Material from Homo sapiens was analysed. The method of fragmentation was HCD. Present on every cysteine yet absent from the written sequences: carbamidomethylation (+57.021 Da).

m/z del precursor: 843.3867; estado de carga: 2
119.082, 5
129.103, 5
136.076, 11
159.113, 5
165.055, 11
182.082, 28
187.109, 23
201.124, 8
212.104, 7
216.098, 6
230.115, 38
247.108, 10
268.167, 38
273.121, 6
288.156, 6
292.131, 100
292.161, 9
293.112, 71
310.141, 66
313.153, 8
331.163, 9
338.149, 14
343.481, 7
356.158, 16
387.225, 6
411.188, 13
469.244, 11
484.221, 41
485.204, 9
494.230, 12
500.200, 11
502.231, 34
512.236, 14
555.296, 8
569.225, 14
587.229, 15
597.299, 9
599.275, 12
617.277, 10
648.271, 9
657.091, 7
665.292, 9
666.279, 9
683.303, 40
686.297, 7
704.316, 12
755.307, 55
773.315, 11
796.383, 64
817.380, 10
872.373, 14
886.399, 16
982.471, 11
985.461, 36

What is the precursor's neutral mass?
In daltons, 1684.759, from (m/z − 1.00728) × 2.

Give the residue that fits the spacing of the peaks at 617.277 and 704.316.
A gap of 87.039 fits serine (S), residue mass 87.032.

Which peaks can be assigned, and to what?
182.082 is y1, 310.141 is y2, 411.188 is y3, 512.236 is y4, 683.303 is y6, 796.383 is y7, 982.471 is y8, 187.109 is b2, 387.225 is b4, 617.277 is b6, 704.316 is b7, 292.131 is y2-H2O, 293.112 is y2-NH3, 494.230 is y4-H2O, 665.292 is y6-H2O, 666.279 is y6-NH3, 268.167 is b3-H2O, 599.275 is b6-H2O, 686.297 is b7-H2O, 872.373 is b8-H2O, 985.461 is b9-H2O, 159.113 is a2, 201.124 is internal VT, 212.104 is internal TQ-H2O, 216.098 is internal NT, 230.115 is internal TQ, 273.121 is internal GNT, 288.156 is internal SVT, 313.153 is internal TTQ-H2O, 331.163 is internal TTQ, 502.231 is internal DSWL, 136.076 is immonium Y

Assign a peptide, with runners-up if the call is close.
VSVTDDSWLGNTTQY - high

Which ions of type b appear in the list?
b2, b4, b6 and b7.

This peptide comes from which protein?
Nuclear factor of activated T-cells, cytoplasmic 1 (NFATC1, O95644), residues 293 to 307.